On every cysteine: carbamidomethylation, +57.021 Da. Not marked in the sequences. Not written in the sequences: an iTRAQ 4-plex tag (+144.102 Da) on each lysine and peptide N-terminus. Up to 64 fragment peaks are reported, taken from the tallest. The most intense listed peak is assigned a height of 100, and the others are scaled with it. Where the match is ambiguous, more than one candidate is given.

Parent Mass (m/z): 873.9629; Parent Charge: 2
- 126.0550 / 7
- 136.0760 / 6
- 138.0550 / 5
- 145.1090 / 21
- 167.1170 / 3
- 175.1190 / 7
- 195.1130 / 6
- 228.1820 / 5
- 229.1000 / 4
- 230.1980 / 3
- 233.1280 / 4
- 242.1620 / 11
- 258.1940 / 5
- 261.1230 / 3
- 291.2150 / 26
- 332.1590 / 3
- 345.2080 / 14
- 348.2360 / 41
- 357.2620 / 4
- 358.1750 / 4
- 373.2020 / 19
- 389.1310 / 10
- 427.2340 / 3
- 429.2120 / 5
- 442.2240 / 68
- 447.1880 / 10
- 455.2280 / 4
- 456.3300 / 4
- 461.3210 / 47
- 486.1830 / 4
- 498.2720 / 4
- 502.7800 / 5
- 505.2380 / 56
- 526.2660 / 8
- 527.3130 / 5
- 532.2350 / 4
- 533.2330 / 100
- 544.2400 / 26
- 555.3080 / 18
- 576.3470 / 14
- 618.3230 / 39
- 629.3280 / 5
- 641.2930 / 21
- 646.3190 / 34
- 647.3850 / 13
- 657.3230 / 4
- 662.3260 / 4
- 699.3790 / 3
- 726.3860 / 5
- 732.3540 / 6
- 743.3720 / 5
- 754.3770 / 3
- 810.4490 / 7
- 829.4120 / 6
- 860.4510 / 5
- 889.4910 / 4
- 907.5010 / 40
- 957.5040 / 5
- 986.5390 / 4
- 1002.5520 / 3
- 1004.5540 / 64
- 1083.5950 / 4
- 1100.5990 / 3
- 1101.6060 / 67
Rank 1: PMCIPPPYADLGK - 0.99
Modified residues: only the fixed ones | Molecular formula: C74[13C]6H127N17[15N]2O20S2 | Bonds covered: 12 of 12 | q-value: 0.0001 | Source protein: Non-selective voltage-gated ion channel VDAC2 (Vdac2, Q60930) | Protein's organism: Mus musculus | Measured neutral mass: 1745.911 Da | Order not fixed by the main ion series: none
Assigned peaks:
- 126.0550 / 7 [unassigned]
- 136.0760 / 6 [imm Y]
- 138.0550 / 5 [unassigned]
- 145.1090 / 21 [cleaved tag]
- 167.1170 / 3 [internal PP-28]
- 175.1190 / 7 [unassigned]
- 195.1130 / 6 [internal PP]
- 228.1820 / 5 [unassigned]
- 229.1000 / 4 [unassigned]
- 230.1980 / 3 [unassigned]
- 233.1280 / 4 [internal PY-28]
- 242.1620 / 11 [b1]
- 258.1940 / 5 [unassigned]
- 261.1230 / 3 [internal PY]
- 291.2150 / 26 [y1]
- 332.1590 / 3 [internal PYA]
- 345.2080 / 14 [a2]
- 348.2360 / 41 [y2]
- 357.2620 / 4 [unassigned]
- 358.1750 / 4 [internal PPY]
- 373.2020 / 19 [b2]
- 389.1310 / 10 [unassigned]
- 427.2340 / 3 [unassigned]
- 429.2120 / 5 [internal PPYA]
- 442.2240 / 68 [unassigned]
- 447.1880 / 10 [internal PYAD]
- 455.2280 / 4 [internal PPPY]
- 456.3300 / 4 [unassigned]
- 461.3210 / 47 [y3]
- 486.1830 / 4 [unassigned]
- 498.2720 / 4 [unassigned]
- 502.7800 / 5 [y8^2]
- 505.2380 / 56 [a3]
- 526.2660 / 8 [internal PPPYA]
- 527.3130 / 5 [unassigned]
- 532.2350 / 4 [unassigned]
- 533.2330 / 100 [b3]
- 544.2400 / 26 [internal PPYAD]
- 555.3080 / 18 [unassigned]
- 576.3470 / 14 [y4]
- 618.3230 / 39 [a4]
- 629.3280 / 5 [unassigned]
- 641.2930 / 21 [internal PPPYAD]
- 646.3190 / 34 [b4]
- 647.3850 / 13 [y5]
- 657.3230 / 4 [internal PPYADL]
- 662.3260 / 4 [unassigned]
- 699.3790 / 3 [unassigned]
- 726.3860 / 5 [unassigned]
- 732.3540 / 6 [unassigned]
- 743.3720 / 5 [b5]
- 754.3770 / 3 [unassigned]
- 810.4490 / 7 [y6]
- 829.4120 / 6 [unassigned]
- 860.4510 / 5 [unassigned]
- 889.4910 / 4 [y7-18]
- 907.5010 / 40 [y7]
- 957.5040 / 5 [unassigned]
- 986.5390 / 4 [y8-18]
- 1002.5520 / 3 [unassigned]
- 1004.5540 / 64 [y8]
- 1083.5950 / 4 [y9-18]
- 1100.5990 / 3 [unassigned]
- 1101.6060 / 67 [y9]

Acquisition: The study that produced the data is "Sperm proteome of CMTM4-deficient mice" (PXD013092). Derived from Mus musculus. Recorded for this sample: material: sperm; itraq mix: Cmtm4 knockout and wild type. Digestion of the proteins employed trypsin. The peptides were measured on Q Exactive.